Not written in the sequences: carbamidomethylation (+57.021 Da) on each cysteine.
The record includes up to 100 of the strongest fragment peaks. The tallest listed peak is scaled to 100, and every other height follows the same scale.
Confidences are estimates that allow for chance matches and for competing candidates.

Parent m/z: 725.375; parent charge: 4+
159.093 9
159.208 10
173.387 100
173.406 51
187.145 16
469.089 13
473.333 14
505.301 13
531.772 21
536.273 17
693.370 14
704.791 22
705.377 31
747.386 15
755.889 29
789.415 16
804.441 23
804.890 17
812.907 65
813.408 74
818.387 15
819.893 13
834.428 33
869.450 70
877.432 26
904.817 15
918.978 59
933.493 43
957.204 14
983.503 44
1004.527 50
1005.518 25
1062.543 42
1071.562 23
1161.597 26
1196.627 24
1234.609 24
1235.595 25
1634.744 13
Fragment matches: 755.889 = y12(2+) | 812.907 = y13(2+) +N | 869.450 = y14(2+) +L | 918.978 = y15(2+) +V | 983.503 = y16(2+) +E | 904.817 = y23(3+) | 834.428 = b7 | 933.493 = b8 +V | 1062.543 = b9 +E | 531.772 = b9(2+) | 1161.597 = b10 +V | 159.093 = imm W | 813.408 = y13(2+)+i
Leading candidate: WAIHPTQVEVLNDVYRPTQELFDK
Assignment confidence: very likely, 90%
Mods: none | Share of listed intensity explained: 46% | Bonds covered: 7 of 23 | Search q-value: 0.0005 | Source protein: Malyl-CoA lyase (mcl1, A0A0D8FWP4) | Location: 237-260 | Measured neutral mass: 2897.471 Da

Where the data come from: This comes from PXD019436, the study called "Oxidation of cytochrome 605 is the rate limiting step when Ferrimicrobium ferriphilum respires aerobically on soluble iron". The sample was taken from Ferrimicrobium acidiphilum DSM 19497. Recorded for this sample: run type: fraction series; strain: DSM 19497; material: cells; fraction: basic reverse phase fraction 01. Proteolysis was carried out with trypsin. The mass spectrometer used was Orbitrap Fusion, with HCD as the fragmentation method.